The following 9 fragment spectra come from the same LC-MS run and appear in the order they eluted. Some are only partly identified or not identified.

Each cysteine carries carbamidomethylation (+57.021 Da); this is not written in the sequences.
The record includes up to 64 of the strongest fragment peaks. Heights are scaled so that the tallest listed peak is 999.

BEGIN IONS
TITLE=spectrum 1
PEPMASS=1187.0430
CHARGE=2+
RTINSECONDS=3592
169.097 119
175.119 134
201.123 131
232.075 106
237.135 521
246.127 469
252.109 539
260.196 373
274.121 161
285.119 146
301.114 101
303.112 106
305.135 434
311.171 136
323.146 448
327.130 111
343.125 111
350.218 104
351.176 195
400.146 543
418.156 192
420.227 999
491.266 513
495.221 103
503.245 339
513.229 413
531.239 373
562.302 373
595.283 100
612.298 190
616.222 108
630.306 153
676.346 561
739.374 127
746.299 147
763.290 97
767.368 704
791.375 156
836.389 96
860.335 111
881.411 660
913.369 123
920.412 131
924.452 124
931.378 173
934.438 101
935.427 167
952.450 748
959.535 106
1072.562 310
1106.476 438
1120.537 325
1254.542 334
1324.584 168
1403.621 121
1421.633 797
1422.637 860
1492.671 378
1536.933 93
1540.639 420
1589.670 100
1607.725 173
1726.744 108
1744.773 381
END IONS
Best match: DSGTGIVHNAPAFGEEDNAACLK
Estimated probability: 99%
Modified residues: only the fixed ones | Error: +0.5 ppm | Matched intensity: 78% | Backbone bonds with an ion: 16 of 22 | From protein: Isoleucine--tRNA ligase, cytoplasmic (ILS1, P09436) | Position in protein: 317-339
Peak assignments: 420.227 = y3, 1422.637 = y13 iso1, 1421.633 = y13, 952.450 = b10, 767.368 = b8, 881.411 = b9, 676.346 = y6, 400.146 = b5-H2O, 252.109 = HN internal, 237.135 = VH internal, 491.266 = y4, 246.127 = CL-CO internal, 323.146 = HNA internal, 1106.476 = y10, 513.229 = b6-H2O, 1492.671 = y14, 260.196 = y2, 531.239 = b6, 562.302 = y5, 503.245 = a6, 1120.537 = b12, 351.176 = VHN internal, 418.156 = b5, 612.298 = b7-H2O, 1324.584 = y12, 935.427 = b10-NH3, 274.121 = CL internal, 791.375 = y7, 630.306 = b7, 920.412 = y8, 739.374 = a8, 924.452 = a10, 1403.621 = y13-H2O, 169.097 = AP internal, 343.125 = b4-H2O, 1726.744 = y16-NH3, 303.112 = AAC internal, 232.075 = AC internal, 350.218 = IVH internal, 301.114 = DNA internal, 934.438 = b10-H2O

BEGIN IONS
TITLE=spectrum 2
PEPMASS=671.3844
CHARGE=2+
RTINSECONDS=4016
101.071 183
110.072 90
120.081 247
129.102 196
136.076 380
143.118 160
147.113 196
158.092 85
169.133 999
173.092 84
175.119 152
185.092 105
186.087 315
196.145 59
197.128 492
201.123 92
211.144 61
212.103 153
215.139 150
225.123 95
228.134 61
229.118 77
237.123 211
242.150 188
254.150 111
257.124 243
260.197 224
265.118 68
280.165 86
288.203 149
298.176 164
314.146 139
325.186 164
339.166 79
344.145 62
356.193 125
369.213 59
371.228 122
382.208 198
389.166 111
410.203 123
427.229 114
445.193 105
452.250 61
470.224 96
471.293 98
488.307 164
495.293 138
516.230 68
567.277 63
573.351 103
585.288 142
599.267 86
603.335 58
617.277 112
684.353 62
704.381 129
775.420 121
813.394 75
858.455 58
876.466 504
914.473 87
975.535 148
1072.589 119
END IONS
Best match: LGVPVTATDVEIK
Estimated probability: 99%
Modified residues: none | Error: -0.7 ppm | Matched intensity: 31% | Backbone bonds with an ion: 9 of 12 | From protein: Mitochondrial protein import protein MAS5 (YDJ1, P25491) | Position in protein: 11-23
Peak assignments: 876.466 = y8, 260.197 = y2, 147.113 = y1, 129.102 = y1-H2O, 488.307 = y4, 298.176 = PVT internal, 143.118 = a2, 975.535 = y9, 585.288 = PVTATD internal, 704.381 = y6, 371.228 = y3-H2O, 775.420 = y7, 1072.589 = y10, 389.166 = TATD internal, 254.150 = GVP internal, 445.193 = TDVE internal, 280.165 = PVT-H2O internal, 344.145 = DVE internal, 369.213 = PVTA internal, 603.335 = y5, 858.455 = y8-H2O

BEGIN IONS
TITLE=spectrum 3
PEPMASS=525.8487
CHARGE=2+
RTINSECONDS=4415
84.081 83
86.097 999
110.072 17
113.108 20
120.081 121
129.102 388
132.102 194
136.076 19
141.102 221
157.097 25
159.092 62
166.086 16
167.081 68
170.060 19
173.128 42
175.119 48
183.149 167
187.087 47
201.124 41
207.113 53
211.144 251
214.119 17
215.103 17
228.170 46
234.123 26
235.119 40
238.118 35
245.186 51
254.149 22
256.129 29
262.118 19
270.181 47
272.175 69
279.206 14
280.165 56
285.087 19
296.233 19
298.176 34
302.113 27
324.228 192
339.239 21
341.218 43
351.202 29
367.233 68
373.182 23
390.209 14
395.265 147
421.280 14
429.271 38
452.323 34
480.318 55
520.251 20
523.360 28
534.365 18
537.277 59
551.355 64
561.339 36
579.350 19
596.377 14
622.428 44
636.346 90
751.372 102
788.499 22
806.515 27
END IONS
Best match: VKPIIAPSIL
Estimated probability: 50%
Other candidates: something unlisted (confidence 50%)
Peak assignments: 86.097 = imm L/I, 211.144 = b2-NH3, 132.102 = y1, 324.228 = PII internal, 395.265 = PIIA internal, 84.081 = imm K-NH3, 280.165 = PSI-H2O internal, 245.186 = y2, 228.170 = b2, 622.428 = b6, 429.271 = y4, 238.118 = APS-H2O internal, 452.323 = KPII internal, 298.176 = PSI internal, 256.129 = APS internal, 806.515 = b8, 788.499 = b8-H2O, 339.239 = KPI internal, 579.350 = PIIAPS internal, 534.365 = b5-NH3, 421.280 = b4-NH3

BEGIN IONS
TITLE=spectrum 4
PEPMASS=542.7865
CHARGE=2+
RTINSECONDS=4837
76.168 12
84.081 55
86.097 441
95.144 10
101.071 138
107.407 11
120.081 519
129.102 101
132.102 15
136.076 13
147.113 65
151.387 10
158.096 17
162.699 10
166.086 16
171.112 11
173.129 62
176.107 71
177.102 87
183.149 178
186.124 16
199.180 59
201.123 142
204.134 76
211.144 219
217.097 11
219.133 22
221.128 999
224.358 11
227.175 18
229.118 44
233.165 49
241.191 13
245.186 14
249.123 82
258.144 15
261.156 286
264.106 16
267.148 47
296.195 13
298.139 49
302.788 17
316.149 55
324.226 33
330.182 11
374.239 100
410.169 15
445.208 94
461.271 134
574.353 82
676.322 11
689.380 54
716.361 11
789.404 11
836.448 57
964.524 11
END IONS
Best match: TFFDISIGGK
Estimated probability: 99%
Modified residues: none | Error: -1.5 ppm | Matched intensity: 73% | Backbone bonds with an ion: 8 of 9 | From protein: Peptidyl-prolyl cis-trans isomerase CPR6 (CPR6, P53691) | Position in protein: 6-15
Peak assignments: 221.128 = a2, 120.081 = imm F, 86.097 = imm L/I, 261.156 = y3, 201.123 = IS internal, 461.271 = y5, 129.102 = y1-H2O, 374.239 = y4, 249.123 = b2, 574.353 = y6, 204.134 = y2, 147.113 = y1, 173.129 = IS-CO internal, 836.448 = y8, 84.081 = imm K-NH3, 316.149 = DIS internal, 689.380 = y7, 298.139 = DIS-H2O internal, 229.118 = DI internal, 186.124 = y2-H2O, 410.169 = FFD internal, 258.144 = SIG internal, 171.112 = IG internal

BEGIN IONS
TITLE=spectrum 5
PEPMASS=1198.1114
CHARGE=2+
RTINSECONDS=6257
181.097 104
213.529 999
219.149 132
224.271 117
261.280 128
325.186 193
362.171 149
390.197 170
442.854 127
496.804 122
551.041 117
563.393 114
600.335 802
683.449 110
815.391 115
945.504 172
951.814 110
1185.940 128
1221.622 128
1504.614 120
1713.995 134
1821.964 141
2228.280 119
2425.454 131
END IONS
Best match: VFDLGGGSTQIVFEPTFPINEK
Estimated probability: 60%
Other candidates: something unlisted (confidence 40%)
Peak assignments: 600.335 = y5, 325.186 = PIN internal, 945.504 = y8, 390.197 = y3, 362.171 = b3, 219.149 = a2, 1221.622 = y10

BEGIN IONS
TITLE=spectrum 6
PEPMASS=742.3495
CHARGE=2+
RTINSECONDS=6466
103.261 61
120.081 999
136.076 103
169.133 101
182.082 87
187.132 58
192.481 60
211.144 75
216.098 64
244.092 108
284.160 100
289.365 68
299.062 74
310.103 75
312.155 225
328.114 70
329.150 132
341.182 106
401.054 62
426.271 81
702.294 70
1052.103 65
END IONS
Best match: NEETDLPVSGLFY
Estimated probability: 85%
Other candidates: something unlisted (confidence 15%)
Modified residues: none | Error: -2.3 ppm | Matched intensity: 65% | Backbone bonds with an ion: 4 of 12 | From protein: Thioredoxin reductase 1 (TRR1, P29509) | Position in protein: 234-246
Peak assignments: 120.081 = imm F, 329.150 = y2, 244.092 = b2, 341.182 = PVSG internal, 136.076 = imm Y, 284.160 = PVS internal, 182.082 = y1, 211.144 = LP internal, 702.294 = b6, 216.098 = a2

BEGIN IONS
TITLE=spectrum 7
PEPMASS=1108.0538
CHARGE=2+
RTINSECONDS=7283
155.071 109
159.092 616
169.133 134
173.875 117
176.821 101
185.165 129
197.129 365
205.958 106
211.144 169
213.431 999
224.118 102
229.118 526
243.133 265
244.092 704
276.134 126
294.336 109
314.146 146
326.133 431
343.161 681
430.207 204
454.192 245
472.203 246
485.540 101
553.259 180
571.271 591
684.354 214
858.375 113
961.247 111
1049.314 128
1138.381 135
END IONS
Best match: EVDQVIVVTVDNPFANQAWA
Estimated probability: 90%
Modified residues: none | Error: -1.2 ppm | Matched intensity: 51% | Backbone bonds with an ion: 5 of 19 | From protein: Peroxiredoxin AHP1 (AHP1, P38013) | Position in protein: 82-101
Peak assignments: 343.161 = VDQ internal, 159.092 = imm W, 571.271 = b5, 229.118 = b2, 326.133 = b3-H2O, 472.203 = b4, 454.192 = b4-H2O, 684.354 = b6, 430.207 = NPFA internal, 553.259 = b5-H2O, 314.146 = ANQ internal, 276.134 = y2

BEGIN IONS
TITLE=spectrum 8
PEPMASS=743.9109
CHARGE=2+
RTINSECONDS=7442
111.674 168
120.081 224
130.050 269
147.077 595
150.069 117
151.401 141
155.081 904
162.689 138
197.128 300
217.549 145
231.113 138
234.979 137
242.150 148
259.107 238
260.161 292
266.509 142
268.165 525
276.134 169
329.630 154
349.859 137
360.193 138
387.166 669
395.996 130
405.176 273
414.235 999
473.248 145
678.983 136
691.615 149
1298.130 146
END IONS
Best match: EFQIIDTLLPGLQ
Estimated probability: 85%
Other candidates: something unlisted (confidence 15%)
Modified residues: none | Error: -0.4 ppm | Matched intensity: 67% | Backbone bonds with an ion: 4 of 12 | From protein: Small ribosomal subunit protein uS5 (RPS2, P25443) | Position in protein: 65-77
Peak assignments: 414.235 = y4, 155.081 = PG internal, 387.166 = b3-H2O, 147.077 = y1, 268.165 = LPG internal, 260.161 = y2, 405.176 = b3, 130.050 = y1-NH3, 259.107 = b2-H2O, 120.081 = imm F, 276.134 = FQ internal, 242.150 = y2-H2O

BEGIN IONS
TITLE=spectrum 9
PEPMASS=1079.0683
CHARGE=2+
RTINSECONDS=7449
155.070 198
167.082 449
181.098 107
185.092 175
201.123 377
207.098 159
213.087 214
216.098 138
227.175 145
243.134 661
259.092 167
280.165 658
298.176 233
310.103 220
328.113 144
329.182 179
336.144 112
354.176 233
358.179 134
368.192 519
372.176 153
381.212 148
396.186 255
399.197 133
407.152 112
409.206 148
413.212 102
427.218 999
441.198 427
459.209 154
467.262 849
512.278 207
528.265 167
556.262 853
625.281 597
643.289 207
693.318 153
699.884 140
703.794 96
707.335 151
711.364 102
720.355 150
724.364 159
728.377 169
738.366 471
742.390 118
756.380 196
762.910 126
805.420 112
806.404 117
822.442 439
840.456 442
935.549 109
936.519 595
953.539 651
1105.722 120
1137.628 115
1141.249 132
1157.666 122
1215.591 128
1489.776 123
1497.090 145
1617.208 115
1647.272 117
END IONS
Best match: VGGNALSQLLPSLEESLIETS
Estimated probability: 90%
Modified residues: none | Error: +0.4 ppm | Matched intensity: 17% | Backbone bonds with an ion: 7 of 20 | From protein: eIF-2-alpha kinase activator GCN1 (GCN1, P33892) | Position in protein: 1901-1921
Peak assignments: 953.539 = b10, 936.519 = b10-NH3, 840.456 = b9, 822.442 = b9-H2O, 512.278 = b6, 207.098 = y2, 399.197 = b5, 1137.628 = b12, 336.144 = y3

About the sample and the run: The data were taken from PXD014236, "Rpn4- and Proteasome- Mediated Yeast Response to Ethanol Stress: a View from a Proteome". Organism of origin: Saccharomyces cerevisiae. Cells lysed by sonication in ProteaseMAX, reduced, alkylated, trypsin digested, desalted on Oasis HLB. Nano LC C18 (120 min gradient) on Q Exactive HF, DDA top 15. Recorded for this sample: medium: YPD. Protease for the digest: trypsin. MS instrument: Q Exactive HF.